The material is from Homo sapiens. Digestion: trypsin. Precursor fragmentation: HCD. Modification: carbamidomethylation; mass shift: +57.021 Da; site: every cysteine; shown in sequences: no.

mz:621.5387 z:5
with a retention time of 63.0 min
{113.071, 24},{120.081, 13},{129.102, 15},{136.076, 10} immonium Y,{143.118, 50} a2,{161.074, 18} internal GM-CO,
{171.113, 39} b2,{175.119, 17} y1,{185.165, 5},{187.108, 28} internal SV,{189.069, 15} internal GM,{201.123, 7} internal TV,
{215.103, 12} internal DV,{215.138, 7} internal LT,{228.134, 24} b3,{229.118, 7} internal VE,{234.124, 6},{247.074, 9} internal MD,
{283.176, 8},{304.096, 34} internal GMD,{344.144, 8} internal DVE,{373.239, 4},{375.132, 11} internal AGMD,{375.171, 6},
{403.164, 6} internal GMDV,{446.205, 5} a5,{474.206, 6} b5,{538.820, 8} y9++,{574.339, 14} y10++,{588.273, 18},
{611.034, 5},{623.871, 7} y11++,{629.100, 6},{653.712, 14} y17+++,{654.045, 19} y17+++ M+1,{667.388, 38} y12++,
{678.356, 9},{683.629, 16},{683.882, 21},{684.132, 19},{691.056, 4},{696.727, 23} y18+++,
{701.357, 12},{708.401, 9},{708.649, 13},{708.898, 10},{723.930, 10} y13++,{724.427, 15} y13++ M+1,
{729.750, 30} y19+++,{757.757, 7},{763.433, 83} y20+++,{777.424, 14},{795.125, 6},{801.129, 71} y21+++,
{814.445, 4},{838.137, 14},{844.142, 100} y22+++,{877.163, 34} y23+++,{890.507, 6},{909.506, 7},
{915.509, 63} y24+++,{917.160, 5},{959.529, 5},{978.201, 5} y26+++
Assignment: VAGMDVELTVEERNLLSVAYKNVIGARR isolated at M+1 - good, 85% / VAGMDVELTVEERN(deam)LLSVAYKNVIGARR - speculative, 5%
Either deamidation, or the instrument picked a heavier isotope.
Calculated monoisotopic mass: 3101.6656 Da | Species: Homo sapiens | Neutral mass: 3102.657 Da (M+1 peak)